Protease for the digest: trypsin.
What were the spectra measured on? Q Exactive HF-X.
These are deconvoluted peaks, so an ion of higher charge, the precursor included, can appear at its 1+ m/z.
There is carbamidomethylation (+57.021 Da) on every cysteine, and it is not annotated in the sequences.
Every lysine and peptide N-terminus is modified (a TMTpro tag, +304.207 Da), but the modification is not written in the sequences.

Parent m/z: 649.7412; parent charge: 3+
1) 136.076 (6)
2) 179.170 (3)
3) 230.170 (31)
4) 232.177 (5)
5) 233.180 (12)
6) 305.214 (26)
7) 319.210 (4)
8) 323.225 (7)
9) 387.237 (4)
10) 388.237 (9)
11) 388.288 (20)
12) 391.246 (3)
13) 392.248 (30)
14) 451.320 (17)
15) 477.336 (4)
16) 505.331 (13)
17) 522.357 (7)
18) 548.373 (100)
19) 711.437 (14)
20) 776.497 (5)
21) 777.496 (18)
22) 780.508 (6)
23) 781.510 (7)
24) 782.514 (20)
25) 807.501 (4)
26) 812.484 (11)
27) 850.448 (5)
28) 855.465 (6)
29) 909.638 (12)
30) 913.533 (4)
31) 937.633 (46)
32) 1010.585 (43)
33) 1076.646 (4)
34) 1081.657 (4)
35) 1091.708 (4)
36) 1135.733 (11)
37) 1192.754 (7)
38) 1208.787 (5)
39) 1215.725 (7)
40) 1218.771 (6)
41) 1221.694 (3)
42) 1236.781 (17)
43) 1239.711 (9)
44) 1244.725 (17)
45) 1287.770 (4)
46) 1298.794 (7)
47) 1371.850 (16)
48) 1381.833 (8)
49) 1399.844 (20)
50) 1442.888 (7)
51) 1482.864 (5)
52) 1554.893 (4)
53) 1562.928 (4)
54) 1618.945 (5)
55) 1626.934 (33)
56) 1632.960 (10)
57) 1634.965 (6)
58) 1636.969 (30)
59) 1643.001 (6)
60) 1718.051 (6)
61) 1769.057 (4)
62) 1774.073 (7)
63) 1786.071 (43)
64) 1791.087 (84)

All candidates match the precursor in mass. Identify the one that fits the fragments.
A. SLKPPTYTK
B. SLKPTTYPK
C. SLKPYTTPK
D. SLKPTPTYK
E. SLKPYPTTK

The answer is B, SLKPTTYPK. Ion types: b and y; matched: 7 for A, 13 for B, 10 for C, 9 for D and 7 for E.

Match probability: 99%
Peak assignments: 451.320 [y1]; 548.373 [y2]; 711.437 [y3]; 812.484 [y4]; 913.533 [y5]; 1010.585 [y6]; 1442.888 [y7]; 392.248 [b1]; 505.331 [b2]; 937.633 [b3]; 1135.733 [b5]; 1236.781 [b6]; 1399.844 [b7]; 1218.771 [b6-H2O]; 1381.833 [b7-H2O]; 477.336 [a2]; 909.638 [a3]; 1208.787 [a6]; 1371.850 [a7]; 136.076 [immonium Y]; 305.214 [intact tag]